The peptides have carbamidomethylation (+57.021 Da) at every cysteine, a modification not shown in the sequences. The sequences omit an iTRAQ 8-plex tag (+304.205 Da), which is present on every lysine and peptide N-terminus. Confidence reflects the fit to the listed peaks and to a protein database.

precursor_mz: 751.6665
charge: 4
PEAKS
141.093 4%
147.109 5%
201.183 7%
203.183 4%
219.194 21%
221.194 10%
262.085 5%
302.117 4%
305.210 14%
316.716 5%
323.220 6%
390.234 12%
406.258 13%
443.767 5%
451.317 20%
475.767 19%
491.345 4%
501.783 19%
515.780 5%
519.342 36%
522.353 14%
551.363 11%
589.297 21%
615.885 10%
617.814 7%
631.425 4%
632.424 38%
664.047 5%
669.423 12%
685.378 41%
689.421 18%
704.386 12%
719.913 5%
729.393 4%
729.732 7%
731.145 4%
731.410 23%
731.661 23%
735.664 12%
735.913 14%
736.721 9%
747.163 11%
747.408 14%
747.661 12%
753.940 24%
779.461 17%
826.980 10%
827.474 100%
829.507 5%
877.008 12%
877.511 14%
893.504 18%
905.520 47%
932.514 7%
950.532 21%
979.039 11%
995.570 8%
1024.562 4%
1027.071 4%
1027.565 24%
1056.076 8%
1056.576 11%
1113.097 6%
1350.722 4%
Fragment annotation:
y1 +K 451.317
y2 +A 522.353
y3 +F 669.423
y4 2+ +K 551.363
y5 2+ +E 615.885
y6 2+ +F 689.421
y7 2+ +E 753.940
y8 2+ +F 827.474
y9 2+ +V 877.008
y10 2+ +G 905.520
y11 2+ +M[Oxidation] 979.039
y12 2+ +P 1027.565
y12 3+ 685.378
y13 2+ +G 1056.076
y13 3+ 704.386
y14 2+ +N 1113.097
b1 +T 406.258
b2 +I 519.342
b3 +I 632.424
b4 +M[Oxidation] 779.461
b5 +N 893.504
b6 +G 950.532
y12-CH4SO 2+ 995.570
b5-CH4SO 829.507
b6-H2O 932.514
a2 491.345
p-CH4SO 4+ 735.664
p-H2O 4+ 747.163
p-NH3 4+ 747.408
int M[Oxidation]N 262.085
int GPM[Oxidation] 302.117
intact tag 305.210
p-CH4SO 4+ isotope 735.913
p-NH3 4+ isotope 747.661
y9 2+ isotope 877.511
y13 2+ isotope 1056.576
Top candidate: TIIM[Oxidation]NGPM[Oxidation]GVFEFEKFAK
Estimated probability: 0.99
Mods: oxidation on M4 and oxidation on M8; Calculated monoisotopic mass: 3002.6378 Da; Error: -0.3 ppm; Intensity explained: 72%; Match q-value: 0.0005; Taxon: Phaeodactylum tricornutum; Stretches of unproven order: none

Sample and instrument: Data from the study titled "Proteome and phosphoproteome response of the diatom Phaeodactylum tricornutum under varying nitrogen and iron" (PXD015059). The analysed material came from Phaeodactylum tricornutum. The sample: material: cells. Protein cleavage by trypsin. What were the spectra measured on? LTQ Orbitrap Velos.